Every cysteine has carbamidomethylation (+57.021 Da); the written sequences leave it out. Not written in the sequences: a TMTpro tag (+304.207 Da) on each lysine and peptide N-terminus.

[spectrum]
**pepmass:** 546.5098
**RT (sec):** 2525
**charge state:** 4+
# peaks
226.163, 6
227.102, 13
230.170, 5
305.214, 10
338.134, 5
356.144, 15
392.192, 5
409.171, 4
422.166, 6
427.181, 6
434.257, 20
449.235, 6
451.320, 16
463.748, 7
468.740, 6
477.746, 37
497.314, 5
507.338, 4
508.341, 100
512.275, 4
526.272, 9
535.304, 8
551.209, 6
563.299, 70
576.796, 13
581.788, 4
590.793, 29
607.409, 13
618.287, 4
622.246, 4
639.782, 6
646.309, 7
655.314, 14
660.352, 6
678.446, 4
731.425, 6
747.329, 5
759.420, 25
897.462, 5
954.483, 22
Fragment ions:
* 451.32 = y1 +K
* 226.16 = y1(2+)
* 508.34 = y2 +G
* 607.41 = y3 +V
* 678.45 = y4 +A
* 434.26 = b1 +E
* 563.30 = b2 +E
* 660.35 = b3 +P
* 759.42 = b4 +V
* 535.30 = a2
* 731.43 = a4
* 227.10 = int. EP
* 338.13 = int. PEE-H2O
* 356.14 = int. PEE
* 427.18 = int. PEEA
* 305.21 = intact tag
Ranking:
1. EEPVS[+79.9663]S[+79.9663]GPEEAVGK: 99%
Chemical formula: C75[13C]14H147N17[15N]4O37P2; Error: +0.4 ppm; Matched intensity: 60%; Backbone bonds with an ion: 8 of 13; Measured neutral mass: 2182.010 Da; Order taken from the database: S5-E10

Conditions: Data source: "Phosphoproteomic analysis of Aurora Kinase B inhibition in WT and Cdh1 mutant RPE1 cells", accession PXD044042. Sample organism: Homo sapiens. Experimental condition: strain: RPE1; material: cells; tmt mix: wild type and Cdh1 mutant, barasertib and untreated. Protease: trypsin. Recorded with HCD fragmentation (instrument: Orbitrap Eclipse).